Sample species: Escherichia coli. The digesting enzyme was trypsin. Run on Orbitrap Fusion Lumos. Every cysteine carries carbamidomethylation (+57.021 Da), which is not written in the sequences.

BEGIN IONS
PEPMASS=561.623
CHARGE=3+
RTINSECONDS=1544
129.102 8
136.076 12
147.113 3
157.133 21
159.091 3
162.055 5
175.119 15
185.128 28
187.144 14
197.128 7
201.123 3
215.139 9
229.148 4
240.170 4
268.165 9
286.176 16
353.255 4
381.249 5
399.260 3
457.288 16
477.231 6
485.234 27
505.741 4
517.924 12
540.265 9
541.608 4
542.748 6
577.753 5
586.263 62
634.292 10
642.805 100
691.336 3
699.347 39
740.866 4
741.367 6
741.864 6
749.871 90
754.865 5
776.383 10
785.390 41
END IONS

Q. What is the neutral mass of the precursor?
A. Computed: 1681.847 Da. Method: (m/z − 1.00728) × 3.

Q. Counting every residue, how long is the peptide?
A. It has 15 residues.

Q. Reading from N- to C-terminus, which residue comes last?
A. R = arginine.

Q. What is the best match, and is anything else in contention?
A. LATLLSDASRDNNHR
Confidence: confident, 99%

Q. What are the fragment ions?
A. y1 (175.119); y4 (540.265); y8 2+ (485.234); y9 2+ (542.748); y10 2+ (586.263); y11 2+ (642.805); y12 2+ (699.347); y13 2+ (749.871); y14 2+ (785.390); b2 (185.128); b3 (286.176); b4 (399.260); y10-NH3 2+ (577.753); y11-NH3 2+ (634.292); y13-H2O 2+ (740.866); y14-H2O 2+ (776.383); b3-H2O (268.165); b4-H2O (381.249); a2 (157.133); internal TL-CO (187.144); internal TL-H2O (197.128); internal LS (201.123); internal TL (215.139); y13-H2O 2+ 13C (741.367); y13-H2O 2+ 13C2 (741.864)

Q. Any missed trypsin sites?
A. Yes: after R10 (1 in all).

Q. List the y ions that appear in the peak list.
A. y1, y4, y8, y9, y10, y11, y12, y13 and y14.